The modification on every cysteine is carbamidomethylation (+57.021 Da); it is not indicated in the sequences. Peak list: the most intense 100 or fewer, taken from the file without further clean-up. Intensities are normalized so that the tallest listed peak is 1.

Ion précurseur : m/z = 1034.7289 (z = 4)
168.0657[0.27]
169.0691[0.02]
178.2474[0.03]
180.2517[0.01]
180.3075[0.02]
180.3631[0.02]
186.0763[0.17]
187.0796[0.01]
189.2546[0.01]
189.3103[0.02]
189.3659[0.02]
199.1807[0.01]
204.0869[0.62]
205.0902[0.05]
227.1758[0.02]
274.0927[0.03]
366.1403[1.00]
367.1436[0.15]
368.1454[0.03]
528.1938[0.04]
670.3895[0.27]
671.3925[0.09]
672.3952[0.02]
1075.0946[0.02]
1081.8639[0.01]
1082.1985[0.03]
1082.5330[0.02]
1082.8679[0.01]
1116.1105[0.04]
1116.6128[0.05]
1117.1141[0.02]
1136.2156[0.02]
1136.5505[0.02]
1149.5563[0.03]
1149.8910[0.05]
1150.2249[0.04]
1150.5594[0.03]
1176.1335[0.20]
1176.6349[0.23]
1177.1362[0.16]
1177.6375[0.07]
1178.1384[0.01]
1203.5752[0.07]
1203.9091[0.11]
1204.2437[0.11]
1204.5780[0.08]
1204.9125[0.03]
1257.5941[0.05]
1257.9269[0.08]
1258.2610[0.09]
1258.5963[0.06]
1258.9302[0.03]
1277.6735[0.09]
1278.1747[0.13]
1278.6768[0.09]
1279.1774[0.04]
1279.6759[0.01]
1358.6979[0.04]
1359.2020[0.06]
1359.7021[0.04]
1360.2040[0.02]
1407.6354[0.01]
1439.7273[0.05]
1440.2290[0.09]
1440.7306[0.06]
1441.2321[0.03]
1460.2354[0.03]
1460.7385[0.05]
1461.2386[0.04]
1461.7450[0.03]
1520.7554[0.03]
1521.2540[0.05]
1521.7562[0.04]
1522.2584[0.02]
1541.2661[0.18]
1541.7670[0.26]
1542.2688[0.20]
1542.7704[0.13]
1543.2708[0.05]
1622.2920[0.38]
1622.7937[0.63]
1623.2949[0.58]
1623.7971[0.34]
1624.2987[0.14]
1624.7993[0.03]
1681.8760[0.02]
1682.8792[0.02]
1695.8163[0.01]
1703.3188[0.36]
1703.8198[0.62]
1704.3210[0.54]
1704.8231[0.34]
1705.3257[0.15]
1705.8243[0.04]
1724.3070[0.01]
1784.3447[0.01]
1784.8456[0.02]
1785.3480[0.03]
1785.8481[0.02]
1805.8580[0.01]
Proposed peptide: no confident match

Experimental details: This sample is of Homo sapiens origin. The enzyme used for digestion was trypsin. These are HCD spectra acquired on Orbitrap Fusion Lumos.